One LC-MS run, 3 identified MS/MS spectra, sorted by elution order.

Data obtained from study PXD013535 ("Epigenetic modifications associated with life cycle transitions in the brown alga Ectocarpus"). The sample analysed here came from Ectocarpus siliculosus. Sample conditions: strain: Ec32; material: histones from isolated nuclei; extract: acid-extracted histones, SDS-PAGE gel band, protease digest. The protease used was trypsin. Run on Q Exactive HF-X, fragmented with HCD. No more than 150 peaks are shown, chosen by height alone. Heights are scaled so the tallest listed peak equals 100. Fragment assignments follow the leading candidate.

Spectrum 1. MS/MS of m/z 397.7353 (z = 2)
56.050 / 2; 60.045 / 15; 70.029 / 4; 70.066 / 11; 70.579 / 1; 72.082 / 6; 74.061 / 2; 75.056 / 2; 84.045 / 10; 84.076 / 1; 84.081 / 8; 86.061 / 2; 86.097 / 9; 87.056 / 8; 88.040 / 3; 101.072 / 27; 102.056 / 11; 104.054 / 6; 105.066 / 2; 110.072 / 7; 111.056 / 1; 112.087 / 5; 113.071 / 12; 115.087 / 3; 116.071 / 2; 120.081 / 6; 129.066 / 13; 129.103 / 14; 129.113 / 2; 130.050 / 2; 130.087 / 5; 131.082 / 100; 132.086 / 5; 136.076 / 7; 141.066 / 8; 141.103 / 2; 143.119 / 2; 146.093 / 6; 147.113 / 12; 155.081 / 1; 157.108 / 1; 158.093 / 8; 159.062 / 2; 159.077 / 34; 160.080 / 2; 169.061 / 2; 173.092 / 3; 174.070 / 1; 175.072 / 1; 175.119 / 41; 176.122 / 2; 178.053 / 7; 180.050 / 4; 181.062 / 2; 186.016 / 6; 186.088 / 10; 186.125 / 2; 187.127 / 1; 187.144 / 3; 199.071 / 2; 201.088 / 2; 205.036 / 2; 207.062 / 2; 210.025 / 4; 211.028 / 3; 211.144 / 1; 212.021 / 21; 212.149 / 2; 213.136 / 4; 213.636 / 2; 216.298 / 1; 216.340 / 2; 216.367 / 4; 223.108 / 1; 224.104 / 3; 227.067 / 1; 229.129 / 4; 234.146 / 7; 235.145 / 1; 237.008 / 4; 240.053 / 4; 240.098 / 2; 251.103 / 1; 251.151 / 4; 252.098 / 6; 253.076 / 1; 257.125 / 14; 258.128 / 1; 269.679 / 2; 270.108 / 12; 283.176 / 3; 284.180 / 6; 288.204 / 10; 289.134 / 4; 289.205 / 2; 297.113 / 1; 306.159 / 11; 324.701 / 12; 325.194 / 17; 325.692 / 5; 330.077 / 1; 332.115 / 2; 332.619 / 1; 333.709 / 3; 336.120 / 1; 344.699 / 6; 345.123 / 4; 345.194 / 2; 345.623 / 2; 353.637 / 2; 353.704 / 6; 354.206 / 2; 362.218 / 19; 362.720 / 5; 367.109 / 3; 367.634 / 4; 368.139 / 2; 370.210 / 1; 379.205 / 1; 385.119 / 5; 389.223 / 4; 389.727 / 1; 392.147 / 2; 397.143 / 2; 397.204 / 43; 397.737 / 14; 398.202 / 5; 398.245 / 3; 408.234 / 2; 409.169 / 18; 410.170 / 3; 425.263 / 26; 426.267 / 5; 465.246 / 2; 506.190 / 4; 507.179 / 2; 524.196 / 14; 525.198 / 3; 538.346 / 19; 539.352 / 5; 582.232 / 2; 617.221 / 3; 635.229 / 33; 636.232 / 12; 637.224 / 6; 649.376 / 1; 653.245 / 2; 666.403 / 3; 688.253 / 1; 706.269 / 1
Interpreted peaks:
- 175.119: y_1
- 288.204: y_2
- 425.263: y_3
- 538.346: y_4
- 269.679: y_4(2+)
- 666.403: y_5
- 333.709: y_5(2+)
- 362.218: y_6(2+)
- 129.066: b_2
- 257.125: b_3
- 370.210: b_4
- 157.108: y_1-H2O
- 158.093: y_1-NH3
- 408.234: y_3-NH3
- 649.376: y_5-NH3
- 325.194: y_5-NH3(2+)
- 353.704: y_6-NH3(2+)
- 111.056: b_2-H2O
- 240.098: b_3-NH3
- 101.072: a_2
- 229.129: a_3
- 389.223: precursor-NH3(2+)
- 397.737: precursor(2+)
- 84.045: Q-NH3 immonium
- 86.097: L/I immonium
- 110.072: H immonium
- 112.087: R-NH3 immonium
- 129.113: R immonium
- 176.122: y_1 isotope
- 258.128: b_3 isotope
- 289.205: y_2 isotope
- 325.692: y_5-NH3(2+) isotope
- 354.206: y_6-NH3(2+) isotope
- 362.720: y_6(2+) isotope
- 389.727: precursor-NH3(2+) isotope
- 426.267: y_3 isotope
- 539.352: y_4 isotope
Match: AGQLHIR
Match confidence: 0.99
Modifications: none | Chemical formula: C34H59N13O9 | Precursor mass error: +0.2 ppm | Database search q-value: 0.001 | Organism: Ectocarpus siliculosus | Order not fixed by the main ion series: none

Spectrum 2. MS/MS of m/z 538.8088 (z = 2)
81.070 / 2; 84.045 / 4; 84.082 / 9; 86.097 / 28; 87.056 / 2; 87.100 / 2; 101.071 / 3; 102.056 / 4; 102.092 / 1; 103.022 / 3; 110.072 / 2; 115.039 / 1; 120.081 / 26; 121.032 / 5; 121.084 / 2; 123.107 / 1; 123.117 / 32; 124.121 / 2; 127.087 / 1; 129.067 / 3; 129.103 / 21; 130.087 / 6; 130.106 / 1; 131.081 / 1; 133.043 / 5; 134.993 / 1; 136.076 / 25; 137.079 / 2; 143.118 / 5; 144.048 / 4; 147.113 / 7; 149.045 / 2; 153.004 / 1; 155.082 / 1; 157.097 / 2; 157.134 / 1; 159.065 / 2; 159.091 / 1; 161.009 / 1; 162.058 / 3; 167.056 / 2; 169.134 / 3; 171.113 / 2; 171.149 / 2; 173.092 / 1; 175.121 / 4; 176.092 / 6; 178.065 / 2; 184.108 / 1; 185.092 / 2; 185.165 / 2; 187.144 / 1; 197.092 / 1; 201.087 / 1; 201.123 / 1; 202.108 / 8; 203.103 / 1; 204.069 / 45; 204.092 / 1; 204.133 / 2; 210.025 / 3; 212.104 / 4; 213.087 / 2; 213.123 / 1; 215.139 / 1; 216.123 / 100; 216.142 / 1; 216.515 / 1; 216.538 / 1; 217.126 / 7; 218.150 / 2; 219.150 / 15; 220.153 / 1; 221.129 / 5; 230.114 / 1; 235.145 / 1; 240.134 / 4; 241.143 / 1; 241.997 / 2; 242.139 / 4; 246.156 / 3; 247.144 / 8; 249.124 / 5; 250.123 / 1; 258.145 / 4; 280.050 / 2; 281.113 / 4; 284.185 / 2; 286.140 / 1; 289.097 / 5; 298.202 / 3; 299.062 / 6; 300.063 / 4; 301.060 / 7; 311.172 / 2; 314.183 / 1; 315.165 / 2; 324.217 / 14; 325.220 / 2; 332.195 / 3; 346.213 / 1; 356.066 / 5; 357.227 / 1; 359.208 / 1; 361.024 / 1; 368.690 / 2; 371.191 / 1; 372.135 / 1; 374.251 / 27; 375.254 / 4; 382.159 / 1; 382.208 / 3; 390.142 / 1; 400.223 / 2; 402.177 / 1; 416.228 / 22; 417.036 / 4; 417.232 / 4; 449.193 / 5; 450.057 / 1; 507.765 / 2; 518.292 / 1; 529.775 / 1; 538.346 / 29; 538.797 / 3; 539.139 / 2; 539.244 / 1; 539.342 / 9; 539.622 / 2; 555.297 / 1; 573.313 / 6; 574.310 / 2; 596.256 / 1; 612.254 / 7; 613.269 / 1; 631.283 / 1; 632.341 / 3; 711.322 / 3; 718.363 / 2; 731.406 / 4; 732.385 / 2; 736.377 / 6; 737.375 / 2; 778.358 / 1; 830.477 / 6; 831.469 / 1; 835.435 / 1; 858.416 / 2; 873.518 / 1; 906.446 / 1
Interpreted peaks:
- 147.113: y_1
- 204.133: y_2
- 332.195: y_3
- 518.292: y_5
- 632.341: y_6
- 731.406: y_7
- 830.477: y_8
- 247.144: b_2
- 346.213: b_3
- 129.103: y_1-H2O
- 130.087: y_1-NH3
- 314.183: y_3-H2O
- 315.165: y_3-NH3
- 219.150: a_2
- 84.045: Q-NH3 immonium
- 84.082: K-NH3 immonium
- 87.056: N immonium
- 101.071: Q immonium
- 120.081: F immonium
- 121.084: F immonium isotope
- 130.106: y_1-H2O isotope
- 220.153: a_2 isotope
Match: FVVVNSVQGK
Match confidence: 0.90
Modifications: none | Chemical formula: C49H81N13O14 | Precursor mass error: +0.4 ppm | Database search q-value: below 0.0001 | Organism: Ectocarpus siliculosus | Order not fixed by the main ion series: F1-V2, S6-V7

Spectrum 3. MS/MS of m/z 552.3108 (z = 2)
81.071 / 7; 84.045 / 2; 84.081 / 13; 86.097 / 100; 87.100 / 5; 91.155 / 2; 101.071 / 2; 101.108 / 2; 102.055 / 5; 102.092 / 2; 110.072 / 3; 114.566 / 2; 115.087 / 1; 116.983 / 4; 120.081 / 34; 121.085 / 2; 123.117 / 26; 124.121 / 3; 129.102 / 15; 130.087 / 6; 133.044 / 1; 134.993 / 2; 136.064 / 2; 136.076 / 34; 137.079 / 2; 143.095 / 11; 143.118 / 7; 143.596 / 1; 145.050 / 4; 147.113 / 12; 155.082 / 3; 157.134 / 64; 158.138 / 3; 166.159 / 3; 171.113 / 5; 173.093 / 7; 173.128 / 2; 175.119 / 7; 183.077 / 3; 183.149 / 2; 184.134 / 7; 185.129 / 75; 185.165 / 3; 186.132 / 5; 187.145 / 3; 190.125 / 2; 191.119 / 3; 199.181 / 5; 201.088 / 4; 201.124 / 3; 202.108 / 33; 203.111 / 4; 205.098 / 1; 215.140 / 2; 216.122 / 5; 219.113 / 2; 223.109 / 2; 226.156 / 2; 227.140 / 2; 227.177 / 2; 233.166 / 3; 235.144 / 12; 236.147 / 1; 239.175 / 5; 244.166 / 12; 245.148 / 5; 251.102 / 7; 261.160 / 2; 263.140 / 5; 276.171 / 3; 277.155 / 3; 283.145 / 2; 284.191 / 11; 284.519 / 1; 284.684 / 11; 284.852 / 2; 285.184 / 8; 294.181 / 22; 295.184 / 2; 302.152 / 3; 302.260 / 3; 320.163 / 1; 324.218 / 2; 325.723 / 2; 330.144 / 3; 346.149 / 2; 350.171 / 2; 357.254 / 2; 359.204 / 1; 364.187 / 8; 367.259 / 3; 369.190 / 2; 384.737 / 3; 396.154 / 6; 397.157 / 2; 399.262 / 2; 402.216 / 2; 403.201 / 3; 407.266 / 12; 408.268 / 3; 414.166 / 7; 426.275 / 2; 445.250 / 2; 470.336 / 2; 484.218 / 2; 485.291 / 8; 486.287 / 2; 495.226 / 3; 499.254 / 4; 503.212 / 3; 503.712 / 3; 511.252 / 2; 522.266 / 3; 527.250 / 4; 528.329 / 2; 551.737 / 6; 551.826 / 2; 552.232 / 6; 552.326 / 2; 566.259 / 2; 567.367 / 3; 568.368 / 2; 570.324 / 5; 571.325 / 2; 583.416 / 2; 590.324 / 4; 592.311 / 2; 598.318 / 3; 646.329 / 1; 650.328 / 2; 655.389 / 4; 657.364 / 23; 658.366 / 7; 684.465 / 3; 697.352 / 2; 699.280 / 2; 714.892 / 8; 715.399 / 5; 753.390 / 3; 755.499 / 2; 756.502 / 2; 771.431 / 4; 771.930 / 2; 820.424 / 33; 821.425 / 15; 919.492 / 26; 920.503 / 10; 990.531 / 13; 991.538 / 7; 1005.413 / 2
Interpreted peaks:
- 147.113: y_1
- 294.181: y_2
- 407.266: y_3
- 570.324: y_4
- 657.364: y_5
- 820.424: y_6
- 919.492: y_7
- 990.531: y_8
- 185.129: b_2
- 697.352: b_6
- 129.102: y_1-H2O
- 130.087: y_1-NH3
- 276.171: y_2-H2O
- 277.155: y_2-NH3
- 157.134: a_2
- 143.118: int(AV-CO)
- 171.113: int(AV)
- 223.109: int(YS-CO)
- 233.166: int(LF-CO)
- 235.144: int(VY-CO)
- 251.102: int(YS)
- 261.160: int(LF)
- 263.140: int(VY)
- 350.171: int(VYS)
- 364.187: int(SYL)
- 396.154: int(YSY-H2O)
- 414.166: int(YSY)
- 511.252: int(SYLF)
- 527.250: int(YSYL)
- 84.081: K-NH3 immonium
- 86.097: L/I immonium
- 101.108: K immonium
- 120.081: F immonium
- 136.076: Y immonium
- 87.100: L/I immonium isotope
- 121.085: F immonium isotope
- 137.079: Y immonium isotope
- 158.138: a_2 isotope
- 186.132: b_2 isotope
- 236.147: int(VY-CO) isotope
- 295.184: y_2 isotope
- 397.157: int(YSY-H2O) isotope
- 408.268: y_3 isotope
- 571.325: y_4 isotope
- 658.366: y_5 isotope
- 821.425: y_6 isotope
- 920.503: y_7 isotope
- 991.538: y_8 isotope
Match: LAVYSYLFK
Match confidence: 0.99
Modifications: none | Chemical formula: C56H82N10O13 | Precursor mass error: +0.7 ppm | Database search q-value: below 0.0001 | Organism: Ectocarpus siliculosus | Order not fixed by the main ion series: none